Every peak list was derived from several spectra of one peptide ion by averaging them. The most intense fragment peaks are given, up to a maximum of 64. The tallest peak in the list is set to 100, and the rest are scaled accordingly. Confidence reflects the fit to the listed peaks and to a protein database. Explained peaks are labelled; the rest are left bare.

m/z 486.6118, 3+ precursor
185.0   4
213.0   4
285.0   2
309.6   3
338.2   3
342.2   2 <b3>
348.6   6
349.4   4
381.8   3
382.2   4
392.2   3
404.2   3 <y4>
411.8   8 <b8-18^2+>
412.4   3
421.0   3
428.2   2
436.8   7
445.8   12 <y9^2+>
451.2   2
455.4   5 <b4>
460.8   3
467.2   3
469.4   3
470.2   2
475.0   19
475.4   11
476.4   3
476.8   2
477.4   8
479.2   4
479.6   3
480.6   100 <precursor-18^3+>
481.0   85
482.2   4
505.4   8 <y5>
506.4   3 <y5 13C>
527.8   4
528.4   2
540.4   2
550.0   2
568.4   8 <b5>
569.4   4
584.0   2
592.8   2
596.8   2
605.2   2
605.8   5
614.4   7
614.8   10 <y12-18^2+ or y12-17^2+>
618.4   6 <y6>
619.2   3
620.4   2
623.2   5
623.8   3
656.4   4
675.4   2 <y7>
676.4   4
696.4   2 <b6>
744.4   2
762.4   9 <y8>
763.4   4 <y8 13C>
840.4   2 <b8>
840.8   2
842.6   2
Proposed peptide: VLELIQSGITEGAK, 99%
Calculated monoisotopic mass: 1456.8137 Da
Matched intensity: 41%
Backbone bonds with an ion: 8 of 13
Order taken from the database: V1-E3, E11-K14

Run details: The sample was obtained from Danio rerio. Tandem mass spectra were obtained by CID. MS2 resolution: low (0.5 m/z tolerance).